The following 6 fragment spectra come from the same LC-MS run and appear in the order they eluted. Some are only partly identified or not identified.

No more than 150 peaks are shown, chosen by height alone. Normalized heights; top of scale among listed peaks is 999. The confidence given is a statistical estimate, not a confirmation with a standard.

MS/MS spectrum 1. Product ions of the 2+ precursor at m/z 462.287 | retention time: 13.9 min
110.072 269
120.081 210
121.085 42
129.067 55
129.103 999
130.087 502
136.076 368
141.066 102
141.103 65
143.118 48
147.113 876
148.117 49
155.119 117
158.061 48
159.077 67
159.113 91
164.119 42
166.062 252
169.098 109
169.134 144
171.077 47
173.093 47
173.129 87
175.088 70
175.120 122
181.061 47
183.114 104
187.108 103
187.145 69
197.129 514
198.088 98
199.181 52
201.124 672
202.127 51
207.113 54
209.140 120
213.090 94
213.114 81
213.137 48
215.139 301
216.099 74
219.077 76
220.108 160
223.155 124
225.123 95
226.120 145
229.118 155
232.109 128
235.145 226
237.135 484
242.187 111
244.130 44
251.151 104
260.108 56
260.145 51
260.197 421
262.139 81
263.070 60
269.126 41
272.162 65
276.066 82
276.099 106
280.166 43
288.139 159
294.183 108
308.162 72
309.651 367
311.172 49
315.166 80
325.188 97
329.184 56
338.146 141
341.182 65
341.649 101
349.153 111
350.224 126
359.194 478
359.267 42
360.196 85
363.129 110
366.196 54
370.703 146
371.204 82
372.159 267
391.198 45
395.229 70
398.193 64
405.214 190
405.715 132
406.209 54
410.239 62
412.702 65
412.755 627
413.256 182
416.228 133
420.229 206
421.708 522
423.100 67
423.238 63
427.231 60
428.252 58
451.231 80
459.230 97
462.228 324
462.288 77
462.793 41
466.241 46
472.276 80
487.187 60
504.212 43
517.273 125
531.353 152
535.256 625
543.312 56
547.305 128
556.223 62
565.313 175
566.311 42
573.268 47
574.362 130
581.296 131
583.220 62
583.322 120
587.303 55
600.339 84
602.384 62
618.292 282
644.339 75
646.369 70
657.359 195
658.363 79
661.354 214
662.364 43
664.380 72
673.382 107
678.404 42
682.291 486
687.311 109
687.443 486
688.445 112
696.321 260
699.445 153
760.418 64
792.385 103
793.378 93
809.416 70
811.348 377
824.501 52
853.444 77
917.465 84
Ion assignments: y1 at 147.113 | y2 at 260.197 | y3 at 359.267 | y5 at 574.362 | y6 at 687.443 | y7 at 824.501 | y7^2 at 412.755 | b2 at 237.135 | b3 at 350.224 | b5 at 565.313 | b6 at 664.380 | y1-18 at 129.103 | y1-17 at 130.087 | y2-18 at 242.187 | b5-18 at 547.305 | b6-18 at 646.369 | a2 at 209.140 | parent^2 at 462.288 | int INT-18 at 311.172 | int NTV at 315.166 | int INT at 329.184 | int INTV at 428.252 | int HINT at 466.241 | Imm-H at 110.072 | y1 isotope at 148.117 | y7^2 isotope at 413.256 | parent^2 isotope at 462.793 | b5 isotope at 566.311 | y6 isotope at 688.445
Putative peptide: VHINTVIK
Estimated confidence: very strong, 99%
PTMs: none
Backbone bonds with an ion: 6 of 7
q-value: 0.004
Protein match: Reticulon (rtn4a, Q4G5W2)
Organism: Danio rerio
Neutral mass: 922.559 Da
Peptide ends: one end was not made by the enzyme

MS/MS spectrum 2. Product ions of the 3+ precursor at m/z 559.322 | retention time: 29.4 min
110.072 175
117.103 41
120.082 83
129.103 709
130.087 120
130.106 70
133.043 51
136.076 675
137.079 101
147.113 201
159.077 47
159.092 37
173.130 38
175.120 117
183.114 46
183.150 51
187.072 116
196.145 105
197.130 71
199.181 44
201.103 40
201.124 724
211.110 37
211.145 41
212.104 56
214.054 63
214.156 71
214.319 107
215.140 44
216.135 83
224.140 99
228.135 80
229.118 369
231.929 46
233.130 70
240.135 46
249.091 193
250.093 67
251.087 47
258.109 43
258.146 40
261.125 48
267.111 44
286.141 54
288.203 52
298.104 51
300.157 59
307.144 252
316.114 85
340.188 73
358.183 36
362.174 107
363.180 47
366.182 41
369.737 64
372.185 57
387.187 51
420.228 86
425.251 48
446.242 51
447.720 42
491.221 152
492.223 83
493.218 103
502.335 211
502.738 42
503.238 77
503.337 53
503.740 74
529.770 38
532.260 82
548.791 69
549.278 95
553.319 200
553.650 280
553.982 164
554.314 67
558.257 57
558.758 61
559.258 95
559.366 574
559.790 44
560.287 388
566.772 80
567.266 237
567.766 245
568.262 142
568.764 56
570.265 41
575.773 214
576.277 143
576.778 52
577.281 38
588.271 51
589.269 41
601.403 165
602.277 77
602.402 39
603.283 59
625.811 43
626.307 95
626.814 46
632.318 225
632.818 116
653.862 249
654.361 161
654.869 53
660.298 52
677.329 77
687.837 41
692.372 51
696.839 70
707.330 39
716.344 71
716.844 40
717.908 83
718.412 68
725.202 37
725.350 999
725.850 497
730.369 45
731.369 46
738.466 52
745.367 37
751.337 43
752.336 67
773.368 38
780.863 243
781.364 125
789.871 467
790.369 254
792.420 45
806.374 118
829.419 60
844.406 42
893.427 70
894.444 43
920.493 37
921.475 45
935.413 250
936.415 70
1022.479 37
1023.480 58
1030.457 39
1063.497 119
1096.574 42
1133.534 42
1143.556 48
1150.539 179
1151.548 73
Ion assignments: y1 at 175.120 | y2 at 288.203 | y4 at 502.335 | y5 at 601.403 | y6 at 738.466 | y6^2 at 369.737 | y9 at 1096.574 | y9^2 at 548.791 | y11^2 at 653.862 | y12^2 at 717.908 | y7-18^2 at 425.251 | b2-18 at 224.140 | b7-17 at 792.420 | b8-18 at 920.493 | b8-17 at 921.475 | b9-17^2 at 529.770 | a2 at 214.156 | parent-18^3 at 553.319 | parent-17^3 at 553.650 | Imm-H at 110.072 | y4 isotope at 503.337 | parent-17^3 isotope at 553.982 | parent-17^3 2nd isotope at 554.314 | y5 isotope at 602.402 | y11^2 isotope at 654.361 | y11^2 2nd isotope at 654.869 | y12^2 isotope at 718.412
Putative peptide: QLKPINDEHVTIIR
Estimated confidence: strong, 95%
PTMs: none
Backbone bonds with an ion: 8 of 13
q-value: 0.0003
Protein match: Carboxypeptidase B (cpb1, F1QJN9)
Organism: Danio rerio
Neutral mass: 1674.944 Da
Peptide ends: one end was not made by the enzyme

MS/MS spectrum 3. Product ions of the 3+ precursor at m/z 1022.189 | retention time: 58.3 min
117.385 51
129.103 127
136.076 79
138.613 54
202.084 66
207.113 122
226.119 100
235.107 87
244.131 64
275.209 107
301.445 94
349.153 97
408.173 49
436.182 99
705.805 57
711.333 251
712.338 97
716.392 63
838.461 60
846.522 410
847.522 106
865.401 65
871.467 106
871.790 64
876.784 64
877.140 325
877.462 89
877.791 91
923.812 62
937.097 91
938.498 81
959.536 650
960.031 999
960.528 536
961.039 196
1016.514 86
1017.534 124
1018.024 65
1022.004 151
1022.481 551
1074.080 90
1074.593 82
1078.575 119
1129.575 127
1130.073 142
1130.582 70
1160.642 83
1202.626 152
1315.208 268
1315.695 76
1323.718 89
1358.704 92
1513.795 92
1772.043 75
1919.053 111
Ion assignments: none made
Putative peptide: unknown
Neutral mass: 3063.545 Da

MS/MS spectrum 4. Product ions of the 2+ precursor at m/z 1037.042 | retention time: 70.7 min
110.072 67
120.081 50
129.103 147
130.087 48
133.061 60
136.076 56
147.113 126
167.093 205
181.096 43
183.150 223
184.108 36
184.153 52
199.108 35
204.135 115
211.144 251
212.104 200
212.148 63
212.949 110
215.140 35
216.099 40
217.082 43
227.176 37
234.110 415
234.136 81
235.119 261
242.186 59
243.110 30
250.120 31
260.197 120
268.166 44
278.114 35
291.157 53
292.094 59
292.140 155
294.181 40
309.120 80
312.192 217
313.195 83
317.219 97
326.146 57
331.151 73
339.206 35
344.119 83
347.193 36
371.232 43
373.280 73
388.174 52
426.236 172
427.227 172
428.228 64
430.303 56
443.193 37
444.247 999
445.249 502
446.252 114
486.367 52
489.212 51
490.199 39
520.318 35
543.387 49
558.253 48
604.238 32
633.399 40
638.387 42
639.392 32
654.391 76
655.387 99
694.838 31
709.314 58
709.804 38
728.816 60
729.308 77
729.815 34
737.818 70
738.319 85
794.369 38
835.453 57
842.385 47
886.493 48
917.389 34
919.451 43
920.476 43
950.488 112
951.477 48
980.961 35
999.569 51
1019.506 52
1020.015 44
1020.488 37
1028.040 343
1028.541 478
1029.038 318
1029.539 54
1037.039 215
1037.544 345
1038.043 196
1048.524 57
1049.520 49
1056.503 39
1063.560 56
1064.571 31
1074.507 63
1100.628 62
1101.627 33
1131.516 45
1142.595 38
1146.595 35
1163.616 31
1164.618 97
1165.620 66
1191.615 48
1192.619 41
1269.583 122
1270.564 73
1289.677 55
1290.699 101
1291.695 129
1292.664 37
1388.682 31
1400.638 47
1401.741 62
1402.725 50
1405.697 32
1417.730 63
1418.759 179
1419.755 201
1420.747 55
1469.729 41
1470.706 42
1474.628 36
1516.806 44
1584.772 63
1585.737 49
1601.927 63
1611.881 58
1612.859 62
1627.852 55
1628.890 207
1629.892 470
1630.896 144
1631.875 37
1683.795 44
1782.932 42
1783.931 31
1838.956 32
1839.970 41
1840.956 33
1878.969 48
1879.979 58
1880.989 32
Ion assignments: y1 at 147.113 | y2 at 260.197 | y3 at 373.280 | y4 at 486.367 | y8 at 999.569 | y15 at 1838.956 | b2 at 235.119 | b9 at 1074.507 | b12 at 1474.628 | b12^2 at 737.818 | b13^2 at 794.369 | y1-18 at 129.103 | y1-17 at 130.087 | y2-18 at 242.186 | b3-18 at 331.151 | b9-18 at 1056.503 | b12-18^2 at 728.816 | b12-17^2 at 729.308 | b14-17 at 1683.795 | b14-17^2 at 842.385 | parent-18^2 at 1028.040 | parent-17^2 at 1028.541 | parent^2 at 1037.039 | int PNYN at 489.212 | Imm-H at 110.072 | Imm-F at 120.081 | Imm-Y at 136.076 | b12-17^2 isotope at 729.815 | b12^2 isotope at 738.319 | parent-17^2 isotope at 1029.038 | parent-17^2 2nd isotope at 1029.539 | parent^2 isotope at 1037.544 | parent^2 2nd isotope at 1038.043 | y15 isotope at 1839.970
Putative peptide: HPNYNSFTINND(cam)ILLIK
Estimated confidence: very weak, 25%
Next best: H(cam)PNYNSFTINNDILLIK (very weak, 10%)
Same sequence; the site is what is uncertain.
Neutral mass: 2072.069 Da

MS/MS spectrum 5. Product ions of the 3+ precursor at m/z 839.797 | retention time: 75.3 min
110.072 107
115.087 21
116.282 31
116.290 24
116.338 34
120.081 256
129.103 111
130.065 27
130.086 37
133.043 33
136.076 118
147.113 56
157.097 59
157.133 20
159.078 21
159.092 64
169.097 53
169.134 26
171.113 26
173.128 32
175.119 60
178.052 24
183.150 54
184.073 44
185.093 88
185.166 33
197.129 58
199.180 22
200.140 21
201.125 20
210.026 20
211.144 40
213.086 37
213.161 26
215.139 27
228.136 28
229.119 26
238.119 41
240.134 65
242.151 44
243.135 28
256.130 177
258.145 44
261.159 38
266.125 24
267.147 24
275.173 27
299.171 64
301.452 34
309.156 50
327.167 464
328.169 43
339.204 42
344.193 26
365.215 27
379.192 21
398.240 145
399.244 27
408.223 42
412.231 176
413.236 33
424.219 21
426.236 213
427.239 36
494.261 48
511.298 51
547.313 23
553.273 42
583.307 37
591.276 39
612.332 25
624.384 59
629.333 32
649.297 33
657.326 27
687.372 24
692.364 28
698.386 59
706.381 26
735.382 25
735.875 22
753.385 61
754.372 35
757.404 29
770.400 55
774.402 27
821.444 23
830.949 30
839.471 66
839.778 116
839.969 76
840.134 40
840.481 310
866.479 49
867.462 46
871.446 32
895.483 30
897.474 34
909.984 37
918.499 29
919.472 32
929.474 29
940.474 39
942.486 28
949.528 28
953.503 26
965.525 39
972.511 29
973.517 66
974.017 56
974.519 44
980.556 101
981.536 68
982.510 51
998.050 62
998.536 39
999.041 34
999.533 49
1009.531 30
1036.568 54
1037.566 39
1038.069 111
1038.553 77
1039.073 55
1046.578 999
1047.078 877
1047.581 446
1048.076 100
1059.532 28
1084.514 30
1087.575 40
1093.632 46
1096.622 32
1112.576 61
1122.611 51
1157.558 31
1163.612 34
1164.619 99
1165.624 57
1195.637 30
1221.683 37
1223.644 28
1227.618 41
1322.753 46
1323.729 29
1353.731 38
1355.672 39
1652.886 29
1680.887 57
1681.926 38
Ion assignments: y1 at 147.113 | y2 at 275.173 | y3 at 412.231 | y4 at 511.298 | y5 at 624.384 | y8 at 980.556 | y9 at 1093.632 | y11 at 1322.753 | y16^2 at 949.528 | y17^2 at 998.050 | y18^2 at 1046.578 | b2 at 185.093 | b3 at 256.130 | b4 at 327.167 | b5 at 426.236 | b12 at 1195.637 | y1-18 at 129.103 | y1-17 at 130.086 | y2-17 at 258.145 | y18-17^2 at 1038.069 | b3-18 at 238.119 | b4-18 at 309.156 | b5-18 at 408.223 | a2 at 157.097 | a3 at 228.136 | a4 at 299.171 | a5 at 398.240 | int PA at 169.097 | int VP-28 at 169.134 | int AV at 171.113 | int LV-28 at 185.166 | int VP at 197.129 | int ID-28 at 201.125 | int LV at 213.161 | int LT at 215.139 | int ID at 229.119 | int PAA at 240.134 | int QI at 242.151 | int LE at 243.135 | int HQ at 266.125 | int PAAV at 339.204 | int PPGLE at 494.261 | int PPGLEY at 657.326 | Imm-H at 110.072 | Imm-Y at 136.076 | b4 isotope at 328.169 | a5 isotope at 399.244 | y3 isotope at 413.236 | b5 isotope at 427.239 | y18^2 isotope at 1047.078 | y18^2 2nd isotope at 1047.581 | y18^2 3rd isotope at 1048.076
Putative peptide: SPAAVPPGLEYLTQIDQILVHQK
Estimated confidence: very strong, 99%
PTMs: none
Backbone bonds with an ion: 14 of 22
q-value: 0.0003
Protein match: Phospholipid scramblase (plscr3a, A2BEN3)
Organism: Danio rerio
Neutral mass: 2516.369 Da
Peptide ends: one end was not made by the enzyme

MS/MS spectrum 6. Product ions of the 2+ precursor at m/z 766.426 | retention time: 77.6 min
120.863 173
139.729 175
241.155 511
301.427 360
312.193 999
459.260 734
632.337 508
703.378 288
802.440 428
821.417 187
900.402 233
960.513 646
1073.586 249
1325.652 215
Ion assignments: y6 at 632.337 | y7 at 703.378 | y8 at 802.440 | y10 at 960.513 | y11 at 1073.586 | b2 at 241.155 | b3 at 312.193 | b4 at 459.260
Putative peptide: (fo)-VLAFLSAVAGDALTR
Estimated confidence: strong, 90%
PTMs: formylation on the N-terminus
Backbone bonds with an ion: 7 of 14
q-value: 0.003
Protein match: Stalled ribosome sensor GCN1 (gcn1, A0AC58G8S1)
Organism: Danio rerio
Neutral mass: 1530.837 Da

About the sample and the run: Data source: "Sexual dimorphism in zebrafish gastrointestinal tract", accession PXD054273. The biological material was derived from Danio rerio. Sample conditions: material: gastrointestinal tract. The proteins underwent trypsin digestion. Fragmentation by HCD; spectra measured on Q Exactive HF.